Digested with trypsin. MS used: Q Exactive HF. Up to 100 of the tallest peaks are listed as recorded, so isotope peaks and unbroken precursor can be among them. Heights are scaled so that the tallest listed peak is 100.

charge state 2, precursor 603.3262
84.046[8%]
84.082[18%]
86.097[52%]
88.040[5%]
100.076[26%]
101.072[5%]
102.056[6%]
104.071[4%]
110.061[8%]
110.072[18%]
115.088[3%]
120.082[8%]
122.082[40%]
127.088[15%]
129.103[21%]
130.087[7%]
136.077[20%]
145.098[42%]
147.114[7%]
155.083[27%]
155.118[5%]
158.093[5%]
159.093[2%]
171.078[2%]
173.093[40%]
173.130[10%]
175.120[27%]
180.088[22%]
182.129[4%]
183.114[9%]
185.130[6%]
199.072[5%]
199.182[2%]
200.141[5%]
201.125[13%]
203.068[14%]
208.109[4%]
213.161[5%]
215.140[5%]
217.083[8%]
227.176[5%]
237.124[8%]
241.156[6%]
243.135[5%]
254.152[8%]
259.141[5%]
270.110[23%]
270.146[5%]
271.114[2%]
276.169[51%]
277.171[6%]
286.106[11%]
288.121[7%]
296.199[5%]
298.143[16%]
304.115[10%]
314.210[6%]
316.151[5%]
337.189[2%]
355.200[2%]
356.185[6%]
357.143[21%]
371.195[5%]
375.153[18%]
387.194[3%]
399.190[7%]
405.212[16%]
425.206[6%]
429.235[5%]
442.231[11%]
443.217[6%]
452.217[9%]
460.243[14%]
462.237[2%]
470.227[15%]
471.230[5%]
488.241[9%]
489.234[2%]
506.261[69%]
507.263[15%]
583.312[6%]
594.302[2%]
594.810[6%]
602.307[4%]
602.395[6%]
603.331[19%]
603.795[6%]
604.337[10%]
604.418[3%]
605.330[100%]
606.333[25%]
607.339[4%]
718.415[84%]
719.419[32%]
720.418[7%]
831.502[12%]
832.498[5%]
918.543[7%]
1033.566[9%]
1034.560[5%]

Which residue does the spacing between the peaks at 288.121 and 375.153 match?
The peaks are 87.032 apart, matching serine (S) with residue mass 87.032.

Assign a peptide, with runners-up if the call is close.
1. ATDSLLVTETR (near certain, 99%)

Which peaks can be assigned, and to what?
immonium E-H2O 84.046; immonium L/I 86.097; immonium D 88.040; immonium E 102.056; a_2 145.098; b_2-H2O 155.083; y_1-NH3 158.093; b_2 173.093; int SL-CO 173.130; y_1 175.120; int SL-H2O 183.114; int TD-H2O 199.072; int LL-CO 199.182; int SL 201.125; int DS 203.068; int LV 213.161; int TD 217.083; int LL 227.176; y_2-NH3 259.141; b_3-H2O 270.110; b_3-H2O isotope 271.114; y_2 276.169; y_2 isotope 277.171; int TDS-H2O 286.106; b_3 288.121; int SLL-H2O 296.199; int DSL-H2O 298.143; int TDS 304.115; int SLL 314.210; int DSL 316.151; b_4-H2O 357.143; b_4 375.153; y_3 405.212; int DSLL 429.235; a_5 460.243; b_5-H2O 470.227; b_5-H2O isotope 471.230; b_5 488.241; y_4-NH3 489.234; y_4 506.261; y_4 isotope 507.263; b_6-H2O 583.312; prec-NH3++ 594.810; y_5 605.330; y_5 isotope 606.333; y_5 2nd isotope 607.339; y_6 718.415; y_6 isotope 719.419; y_6 2nd isotope 720.418; y_7 831.502; y_9 1033.566; y_9 isotope 1034.560

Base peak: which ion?
m/z 605.330 is assigned as y_5, that is, the last 5 residues (VTETR), charge 1+.